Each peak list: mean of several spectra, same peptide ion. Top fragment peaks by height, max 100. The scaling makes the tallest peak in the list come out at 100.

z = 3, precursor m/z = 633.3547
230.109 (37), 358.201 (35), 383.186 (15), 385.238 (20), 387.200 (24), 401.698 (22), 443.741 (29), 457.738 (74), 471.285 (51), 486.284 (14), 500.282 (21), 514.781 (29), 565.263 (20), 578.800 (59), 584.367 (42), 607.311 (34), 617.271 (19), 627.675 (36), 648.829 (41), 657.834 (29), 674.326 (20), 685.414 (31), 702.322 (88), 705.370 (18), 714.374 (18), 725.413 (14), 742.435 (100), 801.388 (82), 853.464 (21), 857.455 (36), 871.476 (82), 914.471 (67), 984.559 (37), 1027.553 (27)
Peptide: ALNEHHVLLEGTLLKPN
Assignment confidence: almost certain
Modified residues: none; Molecular formula: C85H140N24O25; Theoretical neutral mass: 1897.0421 Da; Explained intensity: 87%; Bonds covered: 12 of 16; Source protein: Fructose-bisphosphate aldolase, cytoplasmic isozyme (P08440); Species: Zea mays
Fragment matches:
742.435 → y7
702.322 → b6
871.476 → y8
801.388 → b7
457.738 → b8++
914.471 → b8
578.800 → b10++
471.285 → y4
584.367 → y5
648.829 → b12-H2O++
230.109 → y2
984.559 → y9
627.675 → prec-NH3+++
857.455 → y15++
358.201 → y3
607.311 → b11++
685.414 → y6
657.834 → b12++
1027.553 → b9
853.464 → y8-H2O
385.238 → int(GTLL)
565.263 → b5
674.326 → a6
705.370 → b13-H2O++
714.374 → b13++
725.413 → y7-NH3

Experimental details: The sample was prepared from Zea mays. Dissociation method: CID.